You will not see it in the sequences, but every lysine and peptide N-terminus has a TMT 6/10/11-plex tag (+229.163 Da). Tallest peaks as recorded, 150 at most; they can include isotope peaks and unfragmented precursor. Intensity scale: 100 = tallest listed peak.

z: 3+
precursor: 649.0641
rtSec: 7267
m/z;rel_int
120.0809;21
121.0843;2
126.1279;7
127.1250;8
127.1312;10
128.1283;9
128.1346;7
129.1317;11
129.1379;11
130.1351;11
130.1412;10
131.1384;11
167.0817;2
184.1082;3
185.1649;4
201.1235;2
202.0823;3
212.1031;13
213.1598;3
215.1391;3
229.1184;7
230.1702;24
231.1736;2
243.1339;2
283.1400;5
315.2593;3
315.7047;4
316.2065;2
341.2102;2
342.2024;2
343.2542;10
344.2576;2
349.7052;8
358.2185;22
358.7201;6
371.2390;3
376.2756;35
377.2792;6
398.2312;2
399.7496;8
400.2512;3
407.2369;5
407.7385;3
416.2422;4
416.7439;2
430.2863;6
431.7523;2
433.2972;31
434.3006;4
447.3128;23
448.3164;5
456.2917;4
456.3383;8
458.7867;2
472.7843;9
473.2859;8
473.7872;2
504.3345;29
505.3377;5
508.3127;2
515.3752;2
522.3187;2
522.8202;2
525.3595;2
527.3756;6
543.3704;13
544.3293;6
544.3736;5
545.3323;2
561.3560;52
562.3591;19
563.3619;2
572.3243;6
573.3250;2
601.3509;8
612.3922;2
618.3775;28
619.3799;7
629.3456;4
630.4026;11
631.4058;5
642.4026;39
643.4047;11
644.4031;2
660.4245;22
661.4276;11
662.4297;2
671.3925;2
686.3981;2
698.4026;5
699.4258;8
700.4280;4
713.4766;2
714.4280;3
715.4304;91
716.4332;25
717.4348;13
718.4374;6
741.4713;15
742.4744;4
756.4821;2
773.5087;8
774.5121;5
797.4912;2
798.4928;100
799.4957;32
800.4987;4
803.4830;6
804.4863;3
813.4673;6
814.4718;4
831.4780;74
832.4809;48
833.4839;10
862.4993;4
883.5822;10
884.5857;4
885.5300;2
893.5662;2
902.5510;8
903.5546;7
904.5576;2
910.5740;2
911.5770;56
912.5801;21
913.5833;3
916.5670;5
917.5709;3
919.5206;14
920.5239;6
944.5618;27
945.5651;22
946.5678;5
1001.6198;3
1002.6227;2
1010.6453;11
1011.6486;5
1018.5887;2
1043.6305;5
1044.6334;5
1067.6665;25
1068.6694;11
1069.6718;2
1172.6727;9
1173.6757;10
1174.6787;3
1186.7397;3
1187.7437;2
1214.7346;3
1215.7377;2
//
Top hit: LSISSNIVELVNAK
P(correct): 99%
Not ruled out: none
PTMs: only the fixed ones | Theoretical neutral mass: 1944.1661 Da | Bond coverage: 12 of 13 | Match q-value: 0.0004
Fragment matches: 126.1279 [tag reporter]; 127.1250 [tag reporter]; 127.1312 [tag reporter]; 128.1283 [tag reporter]; 128.1346 [tag reporter]; 129.1317 [tag reporter]; 129.1379 [tag reporter]; 130.1351 [tag reporter]; 130.1412 [tag reporter]; 131.1384 [tag reporter]; 230.1702 [tag ion]; 231.1736 [tag ion iso1]; 315.2593 [a1]; 342.2024 [int(IVE)]; 343.2542 [b1]; 344.2576 [b1 iso1]; 376.2756 [y1]; 377.2792 [y1 iso1]; 430.2863 [b2]; 447.3128 [y2]; 448.3164 [y2 iso1]; 515.3752 [a3]; 525.3595 [b3-H2O]; 543.3704 [b3]; 544.3293 [y3-NH3]; 544.3736 [b3 iso1]; 545.3323 [y3-NH3 iso1]; 561.3560 [y3]; 562.3591 [y3 iso1]; 563.3619 [y3 iso2]; 612.3922 [b4-H2O]; 630.4026 [b4]; 631.4058 [b4 iso1]; 660.4245 [y4]; 661.4276 [y4 iso1]; 662.4297 [y4 iso2]; 699.4258 [b5-H2O]; 700.4280 [b5-H2O iso1]; 756.4821 [y5-NH3]; 773.5087 [y5]; 774.5121 [y5 iso1]; 803.4830 [a6]; 804.4863 [a6 iso1]; 813.4673 [b6-H2O]; 814.4718 [b6-H2O iso1]; 831.4780 [b6]; 832.4809 [b6 iso1]; 833.4839 [b6 iso2]; 885.5300 [y6-NH3]; 902.5510 [y6]; 903.5546 [y6 iso1]; 904.5576 [y6 iso2]; 916.5670 [a7]; 917.5709 [a7 iso1]; 944.5618 [b7]; 945.5651 [b7 iso1]; 946.5678 [b7 iso2]; 1001.6198 [y7]; 1002.6227 [y7 iso1]; 1043.6305 [b8]; 1044.6334 [b8 iso1]; 1172.6727 [b9]; 1173.6757 [b9 iso1]; 1174.6787 [b9 iso2]

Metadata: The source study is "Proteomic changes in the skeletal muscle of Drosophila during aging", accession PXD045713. Origin (species): Drosophila melanogaster. Conditions of this sample: run type: fraction series; strain: w1118; material: thorax (skeletal muscle), male; mixed conditions: age 1 week and 8 weeks; fraction: 11. Peptides were produced with trypsin as the protease. Mass spectrometer Orbitrap Fusion, fragmentation HCD.